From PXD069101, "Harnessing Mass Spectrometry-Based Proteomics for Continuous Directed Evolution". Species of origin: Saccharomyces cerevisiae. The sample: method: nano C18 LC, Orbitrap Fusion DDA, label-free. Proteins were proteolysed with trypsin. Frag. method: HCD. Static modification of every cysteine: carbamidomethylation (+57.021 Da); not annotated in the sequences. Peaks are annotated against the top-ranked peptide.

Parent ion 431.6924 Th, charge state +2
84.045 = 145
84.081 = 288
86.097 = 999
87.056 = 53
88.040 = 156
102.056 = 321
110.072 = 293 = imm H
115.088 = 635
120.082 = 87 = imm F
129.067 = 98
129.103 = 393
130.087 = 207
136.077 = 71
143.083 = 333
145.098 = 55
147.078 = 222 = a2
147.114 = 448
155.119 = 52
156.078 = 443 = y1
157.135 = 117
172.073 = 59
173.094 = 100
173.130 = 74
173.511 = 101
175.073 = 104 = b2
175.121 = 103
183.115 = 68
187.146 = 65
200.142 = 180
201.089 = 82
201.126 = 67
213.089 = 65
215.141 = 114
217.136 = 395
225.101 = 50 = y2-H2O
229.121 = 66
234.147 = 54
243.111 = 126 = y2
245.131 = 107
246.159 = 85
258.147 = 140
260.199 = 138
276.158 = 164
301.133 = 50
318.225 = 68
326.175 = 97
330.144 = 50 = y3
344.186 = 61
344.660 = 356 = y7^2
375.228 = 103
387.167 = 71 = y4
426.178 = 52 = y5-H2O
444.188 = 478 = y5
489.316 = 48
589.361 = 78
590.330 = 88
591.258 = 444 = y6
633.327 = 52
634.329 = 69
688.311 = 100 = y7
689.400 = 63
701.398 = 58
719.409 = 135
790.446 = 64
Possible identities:
1. SSPFGGSSH (99%)
Modifications: none; Calculated monoisotopic mass: 861.3617 Da; Mass error: +9.9 ppm; Intensity explained: 27%; Backbone bonds with an ion: 7 of 8; Measured neutral mass: 861.370 Da; Termini: one end was not made by the enzyme; Residues the ladder does not order: none